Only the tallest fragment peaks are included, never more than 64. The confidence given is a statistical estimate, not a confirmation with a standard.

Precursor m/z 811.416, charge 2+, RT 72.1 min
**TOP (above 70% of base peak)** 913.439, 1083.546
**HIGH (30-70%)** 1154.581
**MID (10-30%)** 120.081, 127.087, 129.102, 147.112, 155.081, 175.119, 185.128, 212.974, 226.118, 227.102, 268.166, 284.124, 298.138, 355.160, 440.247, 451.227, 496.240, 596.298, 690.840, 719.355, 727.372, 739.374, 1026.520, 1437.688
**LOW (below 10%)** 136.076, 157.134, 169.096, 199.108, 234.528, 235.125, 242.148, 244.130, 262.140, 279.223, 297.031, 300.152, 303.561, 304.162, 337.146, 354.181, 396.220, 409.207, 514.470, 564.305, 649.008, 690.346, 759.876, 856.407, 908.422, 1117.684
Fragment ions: 175.119 y1 +R, 304.162 y2 +E, 451.227 y3 +F, 564.305 y4 +L, 727.372 y5 +Y, 856.407 y6 +E, 913.439 y7 +G, 1026.520 y8 +L, 1083.546 y9 +G, 1154.581 y10 +A, 690.840 y12++ +PQ(deam), 1437.688 y13 +G, 719.355 y13++, 185.128 b2 +LA, 242.148 b3 +G, 596.298 b7, 157.134 a2, 127.087 internal-GP-CO, 155.081 internal-GP, 199.108 internal-PQ(deam)-CO, 226.118 internal-AGP, 227.102 internal-PQ(deam), 284.124 internal-GPQ(deam), 298.138 internal-PQ(deam)A, 300.152 internal-LGE, 355.160 internal-AGPQ(deam), 120.081 F immonium, 136.076 Y immonium
Possible sequences:
  LAGPQ(deam)AGLGEYLFER (prob. 0.95)
Modifications: deamidation on Q5
Elemental formula: C74H112N18O23
Calculated mass: 1620.8148 Da
Matched intensity: 73%
Bond coverage: 12 of 14
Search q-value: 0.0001
Order taken from the database: L1-A2, P4-Q5

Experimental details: The sample originates from Bos taurus. Sample details: strain: German Holstein; material: kidney cortex and medulla; medium: total mixed ration, 15% crude protein. Peptides were generated by digestion with trypsin. Instrument of acquisition: Q Exactive HF.